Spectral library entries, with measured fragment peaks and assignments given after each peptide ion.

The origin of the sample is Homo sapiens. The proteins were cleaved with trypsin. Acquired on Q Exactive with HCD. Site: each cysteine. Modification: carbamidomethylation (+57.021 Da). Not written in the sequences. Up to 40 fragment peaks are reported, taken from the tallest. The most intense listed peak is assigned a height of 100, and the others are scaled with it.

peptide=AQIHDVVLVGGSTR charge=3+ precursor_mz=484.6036
101.071 7 imm. Q
102.055 7
104.053 17
110.071 38 imm. H
115.087 8
120.081 16
129.102 35
130.065 12
130.086 25
144.081 6
147.112 35
175.119 7 y1
185.165 7
197.105 7
208.072 7
223.082 17
225.098 17
226.118 27
251.077 12
290.131 8
324.671 23
330.671 8
338.176 8
368.210 9
373.187 12
420.222 16 y4
423.225 15
436.716 9
463.209 17
477.242 100 y5
502.227 9
565.268 13 b5
576.309 34 y6
648.335 39
664.341 31 b6
675.348 14
689.389 14 y7
763.411 41 b7
872.426 9
876.496 14 b8
ID confidence: very strong